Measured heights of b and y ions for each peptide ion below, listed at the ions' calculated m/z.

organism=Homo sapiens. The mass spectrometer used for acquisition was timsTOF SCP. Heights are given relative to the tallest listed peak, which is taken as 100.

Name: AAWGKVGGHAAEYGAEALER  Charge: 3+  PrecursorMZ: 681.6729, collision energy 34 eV
329.161|20% "b3"
364.198|35% "b8++"
386.182|65% "b4"
417.246|47% "y3"
432.727|85% "b9++"
454.727|37% "y8++"
468.246|70% "b10++"
488.283|100% "y4"
503.764|58% "b11++"
514.277|24% "b5"
568.286|66% "b12++"
613.346|28% "b6"
617.325|69% "y5"
649.817|92% "b13++"
658.815|51% "y12++"
688.362|21% "y6"
713.847|74% "b15++"
715.837|98% "y14++"
727.389|40% "b8"
745.384|78% "y7"
765.371|60% "y15++"
813.887|43% "b17++"
829.418|78% "y16++"
857.929|51% "y17++"
864.448|20% "b9"
908.447|49% "y8"
935.485|23% "b10"
950.969|66% "y18++"
1037.490|45% "y9"
1108.527|26% "y10"
1179.564|31% "y11"

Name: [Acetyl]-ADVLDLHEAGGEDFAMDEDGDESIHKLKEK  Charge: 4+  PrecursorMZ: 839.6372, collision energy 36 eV
229.082|21% "b2"
328.150|92% "b3"
391.748|18% "y6++"
404.250|36% "y3"
441.234|41% "b4"
468.227|24% "b8++"
491.806|22% "y8++"
517.334|22% "y4"
532.256|24% "b10++"
556.261|33% "b5"
556.327|25% "y9++"
613.841|41% "y10++"
625.288|30% "b12++"
642.351|51% "y11++"
645.429|44% "y5"
669.345|3% "b6"
682.802|31% "b13++"
699.865|24% "y12++"
756.336|38% "b14++"
764.386|84% "y13++"
782.488|14% "y6"
791.855|27% "b15++"
806.404|18% "b7"
821.900|85% "y14++"
887.420|94% "y15++"
895.572|8% "y7"
922.938|100% "y16++"
935.447|48% "b8"
982.604|7% "y8"
996.473|15% "y17++"
1006.484|33% "b9"
1053.986|37% "y18++"
1063.505|8% "b10"
1120.527|3% "b11"
1147.018|19% "y20++"
1175.529|25% "y21++"
1249.570|17% "b12"
1275.569|8% "y23++"
1283.695|22% "y11"
1364.596|7% "b13"
1398.722|4% "y12"
1511.665|3% "b14"
1527.765|30% "y13"

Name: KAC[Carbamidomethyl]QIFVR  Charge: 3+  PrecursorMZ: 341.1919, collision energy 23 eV
274.187|42% "y2"
360.170|23% "b3"
421.256|100% "y3"
488.229|66% "b4"
534.340|23% "y4"
601.313|25% "b5"

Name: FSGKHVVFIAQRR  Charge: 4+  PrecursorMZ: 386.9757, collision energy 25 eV
265.662|56% "y4++"
322.204|40% "y5++"
395.738|63% "y6++"
445.272|100% "y7++"
459.279|26% "y3"
494.806|73% "y8++"
530.316|34% "y4"
557.283|30% "b5"
563.336|76% "y9++"
627.383|21% "y10++"
643.400|42% "y5"
755.420|5% "b7"
790.468|22% "y6"
889.537|6% "y7"

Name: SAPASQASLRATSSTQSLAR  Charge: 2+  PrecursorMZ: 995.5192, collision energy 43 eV
256.129|28% "b3"
327.166|100% "b4"
446.272|51% "y4"
675.378|52% "y6"
950.490|58% "y9"

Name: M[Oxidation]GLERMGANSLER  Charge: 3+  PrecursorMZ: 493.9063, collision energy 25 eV
304.162|63% "y2"
318.148|66% "b3"
367.670|58% "b6++"
373.693|51% "y7++"
396.181|100% "b7++"
417.246|42% "y3"
504.278|77% "y4"
517.264|28% "y9++"
581.785|98% "y10++"
618.321|34% "y5"
638.327|66% "y11++"
666.838|55% "y12++"
689.358|36% "y6"
746.379|8% "y7"
791.354|43% "b7"
862.391|39% "b8"

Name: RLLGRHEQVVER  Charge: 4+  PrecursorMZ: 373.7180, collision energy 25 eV
298.703|98% "b5++"
304.162|73% "y2"
367.233|80% "b6++"
403.230|69% "y3"
440.298|45% "b4"
502.298|100% "y4"
555.294|60% "y9++"
596.399|34% "b5"

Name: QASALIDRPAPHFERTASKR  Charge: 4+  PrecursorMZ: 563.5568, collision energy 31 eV
303.214|71% "y2"
359.720|65% "y6++"
390.246|36% "y3"
424.241|100% "y7++"
461.283|37% "y4"
476.764|73% "b9++"
497.775|58% "y8++"
562.331|40% "y5"
614.831|67% "y10++"
650.349|44% "y11++"
698.876|43% "y12++"
699.367|30% "b7"
718.432|65% "y6"
890.982|43% "y15++"
947.524|8% "y16++"

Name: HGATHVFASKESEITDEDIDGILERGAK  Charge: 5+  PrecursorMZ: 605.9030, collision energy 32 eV
252.619|65% "b5++"
266.125|88% "b3"
275.171|77% "y3"
302.154|77% "b6++"
367.172|47% "b4"
375.688|78% "b7++"
411.206|59% "b8++"
422.256|52% "y8++"
431.272|68% "y4"
479.769|65% "y9++"
504.231|42% "b5"
536.311|59% "y10++"
560.315|58% "y5"
583.291|100% "b11++"
593.825|19% "y11++"
603.300|70% "b6"
626.807|71% "b12++"
673.399|32% "y6"
691.328|83% "b13++"
750.368|49% "b7"
766.384|58% "y14++"
786.483|48% "y7"
821.405|58% "b8"
822.926|27% "y15++"
843.505|21% "y8"
958.532|32% "y9"
1059.532|8% "y19++"
1071.616|42% "y10"
1186.643|8% "y11"